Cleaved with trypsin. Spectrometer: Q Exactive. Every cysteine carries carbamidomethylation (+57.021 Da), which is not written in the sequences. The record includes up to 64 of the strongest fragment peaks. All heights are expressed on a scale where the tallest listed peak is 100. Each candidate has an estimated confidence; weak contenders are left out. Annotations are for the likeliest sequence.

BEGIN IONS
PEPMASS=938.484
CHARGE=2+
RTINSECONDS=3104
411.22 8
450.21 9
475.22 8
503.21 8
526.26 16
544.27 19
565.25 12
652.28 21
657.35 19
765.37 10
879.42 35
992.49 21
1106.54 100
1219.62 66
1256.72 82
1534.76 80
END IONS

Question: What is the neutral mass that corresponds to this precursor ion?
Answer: 1874.953 Da. Working: subtract the proton mass 1.00728 from the m/z, then multiply by 2.

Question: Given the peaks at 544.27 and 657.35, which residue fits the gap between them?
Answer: The observed gap, 113.08, agrees with the residue mass of leucine or isoleucine (L/I), 113.08.

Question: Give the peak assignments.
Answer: 565.25 = y5; 652.28 = y6; 765.37 = y7; 879.42 = y8; 992.49 = y9; 1106.54 = y10; 1219.62 = y11; 1534.76 = y14; 544.27 = b5; 657.35 = b6; 411.22 = b4-H2O; 526.26 = b5-H2O

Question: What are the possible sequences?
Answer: (ac)-SLVSDLINLNLSDSTDK, probability 0.99

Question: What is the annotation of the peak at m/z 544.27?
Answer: Peak m/z 544.27 -> b5: the first 5 residues (SLVSD), charge 1+.

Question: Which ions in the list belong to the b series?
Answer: b5 and b6.

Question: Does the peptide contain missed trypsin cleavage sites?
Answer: Missed cleavages: none.